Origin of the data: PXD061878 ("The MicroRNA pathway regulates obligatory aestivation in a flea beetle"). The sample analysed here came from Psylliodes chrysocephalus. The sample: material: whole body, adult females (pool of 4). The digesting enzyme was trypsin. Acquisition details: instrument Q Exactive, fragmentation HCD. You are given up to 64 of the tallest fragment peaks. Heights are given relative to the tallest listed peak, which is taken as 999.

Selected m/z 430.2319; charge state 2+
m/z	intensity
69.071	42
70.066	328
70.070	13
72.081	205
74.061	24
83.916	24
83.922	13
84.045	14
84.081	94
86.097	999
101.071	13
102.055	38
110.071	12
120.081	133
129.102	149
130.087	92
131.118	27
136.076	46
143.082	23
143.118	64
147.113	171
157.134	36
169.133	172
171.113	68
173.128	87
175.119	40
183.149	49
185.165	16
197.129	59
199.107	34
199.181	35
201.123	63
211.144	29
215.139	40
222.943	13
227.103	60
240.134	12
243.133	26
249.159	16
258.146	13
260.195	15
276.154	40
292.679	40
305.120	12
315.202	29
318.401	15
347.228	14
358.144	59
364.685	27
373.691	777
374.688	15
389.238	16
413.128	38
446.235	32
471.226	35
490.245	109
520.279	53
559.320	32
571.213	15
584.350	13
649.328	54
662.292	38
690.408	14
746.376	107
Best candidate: IPEMIEK
Certainty: secure, 99%
Elemental formula: C38H66N8O12S | Explained intensity: 66% | Source protein: Uncharacterized protein (PSYICH_LOCUS2983, A0A9P0CMK9) | Residues: 119-125 | Protein's organism: Psylliodes chrysocephalus | Neutral mass: 858.449 Da | Peptide ends: one end was not made by the enzyme | Residues whose order the peaks leave open: none
Fragment ions:
ion	m/z
y1	147.11
y2	276.15
y3	389.24
y4	520.28
y5	649.33
y6	746.38
y6^2	373.69
b2	211.14
b4	471.23
y1-H2O	129.10
y1-NH3	130.09
y2-H2O	258.15
y6-H2O^2	364.69
a2	183.15
int. PE-CO	199.11
int. IE-CO	215.14
int. PE	227.10
int. IE	243.13
int. PEM	358.14
immonium P	70.07
immonium E-H2O	84.05
immonium K-NH3	84.08
immonium L/I	86.10
immonium E	102.06